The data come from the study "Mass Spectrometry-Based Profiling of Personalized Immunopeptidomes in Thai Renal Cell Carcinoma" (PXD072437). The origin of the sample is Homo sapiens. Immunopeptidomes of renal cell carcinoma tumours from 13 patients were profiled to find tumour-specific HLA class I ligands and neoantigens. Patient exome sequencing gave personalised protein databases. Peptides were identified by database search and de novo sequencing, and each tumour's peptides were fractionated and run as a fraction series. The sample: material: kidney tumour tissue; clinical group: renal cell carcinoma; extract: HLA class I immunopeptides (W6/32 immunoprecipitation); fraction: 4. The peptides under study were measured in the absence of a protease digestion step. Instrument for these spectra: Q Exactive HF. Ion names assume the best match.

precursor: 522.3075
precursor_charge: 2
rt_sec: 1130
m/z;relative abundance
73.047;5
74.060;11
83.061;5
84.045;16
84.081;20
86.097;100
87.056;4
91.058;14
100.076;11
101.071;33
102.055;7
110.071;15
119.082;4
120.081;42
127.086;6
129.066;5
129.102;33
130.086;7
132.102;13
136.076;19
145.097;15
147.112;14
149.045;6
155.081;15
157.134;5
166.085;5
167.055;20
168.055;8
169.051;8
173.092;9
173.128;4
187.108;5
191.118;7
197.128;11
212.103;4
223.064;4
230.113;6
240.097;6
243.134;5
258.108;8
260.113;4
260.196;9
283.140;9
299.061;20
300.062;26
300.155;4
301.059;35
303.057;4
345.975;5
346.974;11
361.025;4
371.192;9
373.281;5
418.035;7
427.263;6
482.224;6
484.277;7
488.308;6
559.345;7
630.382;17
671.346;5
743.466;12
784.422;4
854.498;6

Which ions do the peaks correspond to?
74.06 [imm(T)]; 84.05 [imm(Q-NH3)]; 84.08 [imm(K-NH3)]; 86.10 [imm(L/I)]; 101.07 [imm(Q)]; 129.10 [y1-H2O]; 130.09 [y1-NH3]; 145.10 [a2]; 147.11 [y1]; 155.08 [b2-H2O]; 173.09 [b2]; 258.11 [int AAD]; 260.20 [y2]; 283.14 [b3-H2O]; 300.16 [int ADL]; 371.19 [int LAAD]; 373.28 [y3]; 427.26 [y8-H2O++]; 488.31 [y4]; 559.35 [y5]; 630.38 [y6]; 743.47 [y7]; 784.42 [b8]; 854.50 [y8-NH3]

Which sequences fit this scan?
ATQLAADLLK, secure, 99%

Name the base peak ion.
It is imm(L/I) at m/z 86.097: the immonium ion of leucine or isoleucine.